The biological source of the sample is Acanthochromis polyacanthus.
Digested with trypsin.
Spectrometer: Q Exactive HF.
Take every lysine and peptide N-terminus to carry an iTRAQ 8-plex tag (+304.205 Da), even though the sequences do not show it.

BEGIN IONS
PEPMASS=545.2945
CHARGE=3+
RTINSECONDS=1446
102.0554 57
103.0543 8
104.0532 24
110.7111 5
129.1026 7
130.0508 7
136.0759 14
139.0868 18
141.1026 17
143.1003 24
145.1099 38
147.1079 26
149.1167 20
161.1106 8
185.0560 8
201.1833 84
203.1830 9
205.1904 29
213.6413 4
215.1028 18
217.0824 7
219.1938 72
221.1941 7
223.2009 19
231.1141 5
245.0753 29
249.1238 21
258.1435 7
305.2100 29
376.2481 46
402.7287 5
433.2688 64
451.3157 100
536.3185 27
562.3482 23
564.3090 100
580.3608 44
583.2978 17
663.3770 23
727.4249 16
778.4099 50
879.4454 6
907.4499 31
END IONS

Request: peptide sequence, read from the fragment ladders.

The 3+ precursor ion, m/z 545.2945, has neutral mass 1632.862 Da.

The y-ion series, read from the C-terminus, with a start of 19.018 (water plus a proton):
y1 451.3157: +432.2979 = K(+304.21)
y2 580.3608: +129.0451 = E
y3 727.4249: +147.0641 = F
The whole peptide (MH+) lies 906.44 above the last y ion, matching a gap of unknown composition

b ladder from the N-terminus, baseline proton = 1.007:
b1 376.2481: +375.2408 = A with the terminal +304.21
b2 433.2688: +57.0207 = G
b3 564.3090: +131.0402 = M
b4 663.3770: +99.0680 = V
b5 778.4099: +115.0329 = D
b6 907.4499: +129.0400 = E
The gap from the last b ion to the whole peptide (MH+, less water) is 708.41, which corresponds to a gap of unknown composition

Matched peptide: AGMVDEFEK. Calculated mass: 1632.864 Da.

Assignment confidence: high, 99%
Fragment ions: imm. E = 102.0554, imm. M = 104.0532, internal VD = 215.1028, internal DE-CO = 217.0824, internal MV = 231.1141, internal DE = 245.0753, whole tag = 305.2100, b1 = 376.2481, b2 = 433.2688, y1 = 451.3157, a3 = 536.3185, y2-H2O = 562.3482, b3 = 564.3090, y2 = 580.3608, b4 = 663.3770, y3 = 727.4249, b5 = 778.4099, a6 = 879.4454, b6 = 907.4499